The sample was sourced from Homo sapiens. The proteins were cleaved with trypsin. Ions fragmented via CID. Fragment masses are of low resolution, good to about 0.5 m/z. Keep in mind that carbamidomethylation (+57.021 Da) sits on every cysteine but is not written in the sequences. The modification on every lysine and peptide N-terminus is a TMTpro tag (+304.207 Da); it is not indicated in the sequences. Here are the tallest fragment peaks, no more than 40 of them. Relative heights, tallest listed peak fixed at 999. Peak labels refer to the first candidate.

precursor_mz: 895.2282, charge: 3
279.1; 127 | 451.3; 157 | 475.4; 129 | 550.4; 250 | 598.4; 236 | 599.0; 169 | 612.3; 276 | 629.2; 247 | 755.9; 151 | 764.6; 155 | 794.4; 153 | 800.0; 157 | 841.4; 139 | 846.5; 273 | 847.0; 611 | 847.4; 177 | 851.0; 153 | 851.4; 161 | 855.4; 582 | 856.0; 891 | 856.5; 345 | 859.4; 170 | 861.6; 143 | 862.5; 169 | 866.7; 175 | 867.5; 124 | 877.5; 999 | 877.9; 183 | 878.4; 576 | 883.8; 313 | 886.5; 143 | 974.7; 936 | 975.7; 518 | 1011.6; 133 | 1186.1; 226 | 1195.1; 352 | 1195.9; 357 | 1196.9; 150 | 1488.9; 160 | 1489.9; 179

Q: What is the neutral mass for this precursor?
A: (m/z − 1.00728) × 3 = 2682.663 Da.

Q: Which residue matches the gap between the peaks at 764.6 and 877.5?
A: The gap comes to 112.9. The residue that fits is leucine or isoleucine (L/I), residue mass 113.1.

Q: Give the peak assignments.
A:
451.3: y1 +K
550.4: y2 +V
764.6: y4 +TI
877.5: y5 +L
974.7: y6 +P
1488.9: y11
794.4: y12++ +V
475.4: b3++ +KIV
1195.9: b5 +FV
598.4: b5++
755.9: b8++ +PGC
856.0: b10++ +SI
846.5: b10-H2O++
975.7: y6 isotope
1196.9: b5 isotope
1489.9: y11 isotope

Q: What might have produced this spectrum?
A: KIVFVPGCSIPLTIVK (very strong, 99%)

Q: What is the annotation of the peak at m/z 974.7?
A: m/z 974.7, ion y6, the last 6 residues (PLTIVK), charge 1+.

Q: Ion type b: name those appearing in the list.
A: b3, b5, b8 and b10.